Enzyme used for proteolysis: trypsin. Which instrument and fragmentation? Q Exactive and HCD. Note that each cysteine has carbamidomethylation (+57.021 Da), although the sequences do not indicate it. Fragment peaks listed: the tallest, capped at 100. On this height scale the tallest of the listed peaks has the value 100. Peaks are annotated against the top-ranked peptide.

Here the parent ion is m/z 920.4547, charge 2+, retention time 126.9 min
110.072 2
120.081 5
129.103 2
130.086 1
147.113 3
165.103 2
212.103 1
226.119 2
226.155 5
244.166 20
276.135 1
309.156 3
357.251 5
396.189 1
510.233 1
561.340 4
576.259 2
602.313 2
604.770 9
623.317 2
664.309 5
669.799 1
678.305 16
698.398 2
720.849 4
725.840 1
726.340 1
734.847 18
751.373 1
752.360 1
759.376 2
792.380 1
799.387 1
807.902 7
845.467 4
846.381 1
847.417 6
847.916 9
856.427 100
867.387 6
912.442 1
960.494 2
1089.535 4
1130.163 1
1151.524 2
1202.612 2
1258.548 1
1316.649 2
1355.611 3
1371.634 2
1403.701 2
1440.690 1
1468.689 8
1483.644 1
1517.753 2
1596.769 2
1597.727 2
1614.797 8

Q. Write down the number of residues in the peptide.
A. Number of residues: 17.

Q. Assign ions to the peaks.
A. {"147.113": "y1 +K", "244.166": "y2 +P", "357.251": "y3 +L", "561.340": "y5 +GF", "698.398": "y6 +H", "845.467": "y7 +F", "960.494": "y8 +D", "1089.535": "y9 +E", "1202.612": "y10 +I", "1316.649": "y11 +N", "1403.701": "y12 +S", "1517.753": "y13 +N", "759.376": "y13 2+", "1614.797": "y14 +P", "807.902": "y14 2+", "856.427": "y15 2+ +P", "226.119": "b3 +GAP", "751.373": "b8", "1483.644": "b14", "1596.769": "b15 +L", "129.103": "y1-H2O", "130.086": "y1-NH3", "226.155": "y2-H2O", "799.387": "y14-NH3 2+", "847.916": "y15-NH3 2+", "212.103": "int. PN", "309.156": "int. PPN", "396.189": "int. PPNS", "510.233": "int. PPNSN", "623.317": "int. PPNSNI", "110.072": "imm(H)", "120.081": "imm(F)"}

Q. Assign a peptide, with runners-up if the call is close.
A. {"GAPPNSNIEDFHGFLPK": "very strong, 99%"}

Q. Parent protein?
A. Matrin-3 (MATR3, A0A8V0XTL6, Gallus gallus), residues 264 to 280; number of other genes with the same peptide: 1.

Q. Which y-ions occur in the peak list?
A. y1, y2, y3, y5, y6, y7, y8, y9, y10, y11, y12, y13, y14 and y15.